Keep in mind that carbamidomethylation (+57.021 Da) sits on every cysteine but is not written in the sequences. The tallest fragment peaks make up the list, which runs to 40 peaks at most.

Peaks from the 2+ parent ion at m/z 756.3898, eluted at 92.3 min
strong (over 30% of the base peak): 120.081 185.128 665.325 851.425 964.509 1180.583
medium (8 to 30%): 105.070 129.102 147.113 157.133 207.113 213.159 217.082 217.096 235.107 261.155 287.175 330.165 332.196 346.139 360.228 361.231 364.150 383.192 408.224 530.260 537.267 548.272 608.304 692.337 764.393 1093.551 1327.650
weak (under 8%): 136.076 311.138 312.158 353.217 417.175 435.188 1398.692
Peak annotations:
- imm. F, 120.081
- y_8, 851.425
- y_6, 665.325
- b_2, 185.128
- y_11, 1180.583
- y_9, 964.509
- a_2, 157.133
- y_3, 408.224
- y_7, 764.393
- y_10, 1093.551
- internal FSE-H2O, 346.139
- y_2, 261.155
- y_12, 1327.650
- internal FSE, 364.150
- y_4, 537.267
- internal FS, 235.107
- y_1-H2O, 129.102
- b_5-H2O, 530.260
- internal SEI, 330.165
- b_5, 548.272
- b_3, 332.196
- y_5, 608.304
- internal SE, 217.082
- internal FS-H2O, 217.096
- internal FS-CO, 207.113
- y_1, 147.113
- internal SEI-H2O, 312.158
- y_13, 1398.692
- internal AFSE, 435.188
Rank 1: LAFSEISVGAEFNK
Confidence in the match: high
Modified residues: none
Elemental formula: C69H106N16O22
Error: -1.1 ppm
Bonds covered: 13 of 13
Organism: Homo sapiens

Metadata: Taxon: Homo sapiens. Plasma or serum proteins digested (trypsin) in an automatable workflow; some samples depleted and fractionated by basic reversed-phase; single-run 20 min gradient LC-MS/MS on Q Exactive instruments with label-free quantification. The sample: extract: depleted plasma, basic reversed-phase peptide fraction; fraction: 3. Fragmented by HCD.